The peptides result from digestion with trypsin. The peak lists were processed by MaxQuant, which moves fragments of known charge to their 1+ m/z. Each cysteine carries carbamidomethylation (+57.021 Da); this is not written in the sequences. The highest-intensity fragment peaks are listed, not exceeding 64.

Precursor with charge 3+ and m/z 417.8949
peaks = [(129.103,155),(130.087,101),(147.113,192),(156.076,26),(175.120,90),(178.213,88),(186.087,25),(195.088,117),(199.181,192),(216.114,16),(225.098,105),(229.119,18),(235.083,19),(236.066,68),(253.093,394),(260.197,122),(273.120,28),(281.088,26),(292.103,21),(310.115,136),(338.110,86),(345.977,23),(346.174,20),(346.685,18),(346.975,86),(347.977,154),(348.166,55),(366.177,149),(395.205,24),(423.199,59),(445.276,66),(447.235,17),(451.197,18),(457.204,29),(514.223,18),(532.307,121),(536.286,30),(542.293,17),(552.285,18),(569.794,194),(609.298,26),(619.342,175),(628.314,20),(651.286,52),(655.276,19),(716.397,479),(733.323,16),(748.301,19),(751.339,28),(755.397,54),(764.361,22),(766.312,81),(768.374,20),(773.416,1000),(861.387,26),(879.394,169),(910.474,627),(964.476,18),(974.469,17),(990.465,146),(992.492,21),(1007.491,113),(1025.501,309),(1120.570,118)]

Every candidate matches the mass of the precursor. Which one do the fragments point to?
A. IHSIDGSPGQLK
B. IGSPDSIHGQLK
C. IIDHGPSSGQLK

Choose C, IIDHGPSSGQLK. Ion matches (b and y): 5 for A, 5 for B and 12 for C.

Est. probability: 0.99
Explained peaks:
mz,ion
129.103,y1-H2O
130.087,y1-NH3
147.113,y1
186.087,internal GQ
195.088,internal HG
199.181,a2
225.098,internal DH-CO
229.119,internal ID
253.093,internal DH
260.197,y2
273.120,internal SGQ
310.115,internal DHG
366.177,internal IDH
423.199,internal IDHG
445.276,y4
447.235,y9-NH3++
457.204,internal PSSGQ
532.307,y5
536.286,b5
569.794,y11++
619.342,y6
716.397,y7
755.397,y8-H2O
773.416,y8
910.474,y9
974.469,b10-H2O
992.492,b10
1007.491,y10-H2O
1025.501,y10
1120.570,y11-H2O